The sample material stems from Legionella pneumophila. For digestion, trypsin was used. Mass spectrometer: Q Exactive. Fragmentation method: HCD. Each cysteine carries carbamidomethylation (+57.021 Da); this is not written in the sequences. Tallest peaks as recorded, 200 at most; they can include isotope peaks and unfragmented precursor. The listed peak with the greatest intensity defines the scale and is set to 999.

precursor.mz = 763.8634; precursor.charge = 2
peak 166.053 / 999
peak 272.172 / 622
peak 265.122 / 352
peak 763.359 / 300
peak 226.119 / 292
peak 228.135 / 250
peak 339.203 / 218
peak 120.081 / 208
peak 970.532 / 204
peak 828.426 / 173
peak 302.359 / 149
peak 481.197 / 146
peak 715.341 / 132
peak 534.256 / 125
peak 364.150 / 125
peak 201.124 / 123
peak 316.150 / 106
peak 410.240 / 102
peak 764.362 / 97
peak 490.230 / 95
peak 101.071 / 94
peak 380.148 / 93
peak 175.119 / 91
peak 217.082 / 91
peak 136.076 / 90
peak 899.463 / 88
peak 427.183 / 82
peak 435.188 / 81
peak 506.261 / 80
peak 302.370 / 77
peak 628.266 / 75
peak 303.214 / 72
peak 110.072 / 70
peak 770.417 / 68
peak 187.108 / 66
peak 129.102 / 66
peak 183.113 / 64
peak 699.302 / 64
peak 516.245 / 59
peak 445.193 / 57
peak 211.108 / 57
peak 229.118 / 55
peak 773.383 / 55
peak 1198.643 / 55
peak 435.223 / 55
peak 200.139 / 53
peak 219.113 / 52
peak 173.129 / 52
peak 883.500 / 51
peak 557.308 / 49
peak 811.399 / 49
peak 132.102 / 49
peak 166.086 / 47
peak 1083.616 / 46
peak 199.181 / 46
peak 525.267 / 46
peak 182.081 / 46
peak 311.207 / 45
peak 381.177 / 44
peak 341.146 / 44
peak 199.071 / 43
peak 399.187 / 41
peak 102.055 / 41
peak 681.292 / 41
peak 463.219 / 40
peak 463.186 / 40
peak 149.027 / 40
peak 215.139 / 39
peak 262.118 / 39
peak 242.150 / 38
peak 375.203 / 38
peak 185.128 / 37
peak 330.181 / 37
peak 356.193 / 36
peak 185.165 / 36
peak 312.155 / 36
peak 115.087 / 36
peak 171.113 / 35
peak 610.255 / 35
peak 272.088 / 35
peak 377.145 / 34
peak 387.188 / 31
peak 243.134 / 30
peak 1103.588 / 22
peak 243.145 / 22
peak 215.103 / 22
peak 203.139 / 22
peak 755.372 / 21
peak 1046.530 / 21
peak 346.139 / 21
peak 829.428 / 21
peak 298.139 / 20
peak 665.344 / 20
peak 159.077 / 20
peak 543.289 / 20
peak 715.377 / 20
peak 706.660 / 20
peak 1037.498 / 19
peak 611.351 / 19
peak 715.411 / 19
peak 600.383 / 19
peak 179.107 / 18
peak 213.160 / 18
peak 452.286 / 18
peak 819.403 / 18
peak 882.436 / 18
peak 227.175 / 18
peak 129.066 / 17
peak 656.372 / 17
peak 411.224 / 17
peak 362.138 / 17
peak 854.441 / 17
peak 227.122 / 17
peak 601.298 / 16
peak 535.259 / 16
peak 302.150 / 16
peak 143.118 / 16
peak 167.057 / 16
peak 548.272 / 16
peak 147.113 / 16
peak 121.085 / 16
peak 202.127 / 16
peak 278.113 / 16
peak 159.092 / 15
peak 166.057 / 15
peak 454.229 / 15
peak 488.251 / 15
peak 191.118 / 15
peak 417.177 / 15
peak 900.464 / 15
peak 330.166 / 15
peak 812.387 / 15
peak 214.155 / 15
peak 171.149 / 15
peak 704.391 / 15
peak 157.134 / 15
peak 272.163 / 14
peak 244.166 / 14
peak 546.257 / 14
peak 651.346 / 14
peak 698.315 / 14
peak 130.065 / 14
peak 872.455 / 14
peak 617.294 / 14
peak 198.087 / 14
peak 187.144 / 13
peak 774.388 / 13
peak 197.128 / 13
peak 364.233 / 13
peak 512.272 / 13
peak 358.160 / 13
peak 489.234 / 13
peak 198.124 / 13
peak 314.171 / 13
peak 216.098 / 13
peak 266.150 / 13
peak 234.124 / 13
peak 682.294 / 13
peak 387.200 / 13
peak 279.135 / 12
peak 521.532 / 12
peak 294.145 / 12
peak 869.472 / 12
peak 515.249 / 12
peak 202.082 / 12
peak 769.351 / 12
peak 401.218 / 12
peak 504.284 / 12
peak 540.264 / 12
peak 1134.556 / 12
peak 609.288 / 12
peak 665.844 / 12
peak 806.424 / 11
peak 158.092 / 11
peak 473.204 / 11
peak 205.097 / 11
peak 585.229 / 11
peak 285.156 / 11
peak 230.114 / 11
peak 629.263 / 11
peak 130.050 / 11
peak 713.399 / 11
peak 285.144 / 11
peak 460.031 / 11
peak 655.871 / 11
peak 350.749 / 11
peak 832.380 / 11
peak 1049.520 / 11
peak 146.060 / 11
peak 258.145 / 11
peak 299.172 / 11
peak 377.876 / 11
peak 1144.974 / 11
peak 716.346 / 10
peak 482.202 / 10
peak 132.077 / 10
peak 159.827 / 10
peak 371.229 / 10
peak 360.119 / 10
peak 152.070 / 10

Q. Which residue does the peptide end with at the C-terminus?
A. That is methionine (M).

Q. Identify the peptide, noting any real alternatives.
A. LNFDPQIAFTDVM[Oxidation] (confident)

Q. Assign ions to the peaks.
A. 101.071: imm(Q), 102.055: y1-CH4SO+, 120.081: imm(F), 121.085: imm(F) iso1, 166.053: y1+, 167.057: y1+ iso1, 200.139: a2+, 201.124: y2-CH4SO+, 202.127: y2-CH4SO+ iso1, 211.108: b2-NH3+, 228.135: b2+, 265.122: y2+, 316.150: y3-CH4SO+, 339.203: internal PQI, 341.146: internal DPQ, 346.139: internal FTD-H2O, 362.138: y3-H2O+, 364.150: internal FTD, 375.203: b3+, 377.145: internal NFD, 380.148: y3+, 410.240: internal PQIA, 435.188: internal AFTD, 454.229: internal DPQI, 463.186: y4-H2O+, 463.219: internal FTDV, 473.204: b4-NH3+, 481.197: y4+, 482.202: y4+ iso1, 490.230: b4+, 557.308: internal PQIAF, 610.255: y5-H2O+, 628.266: y5+, 629.263: y5+ iso1, 681.292: y6-H2O+, 682.294: y6-H2O+ iso1, 698.315: b6-NH3+, 699.302: y6+, 715.341: b6+, 716.346: b6+ iso1, 811.399: b7-NH3+, 812.387: y7+, 828.426: b7+, 829.428: b7+ iso1, 882.436: b8-NH3+, 899.463: b8+, 900.464: b8+ iso1, 1037.498: y9+, 1046.530: b9+

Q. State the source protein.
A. MMPL family transporter (I8Y58_000664, A0AAN5R427), residues 97 to 109 (shared; other genes: 2).

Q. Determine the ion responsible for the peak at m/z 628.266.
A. At m/z 628.266 the ion is y5+, which denotes the last 5 residues (FTDVM), charge 1+.

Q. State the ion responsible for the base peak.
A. At m/z 166.053: y1+, corresponding to the last residue (M), charge 1+.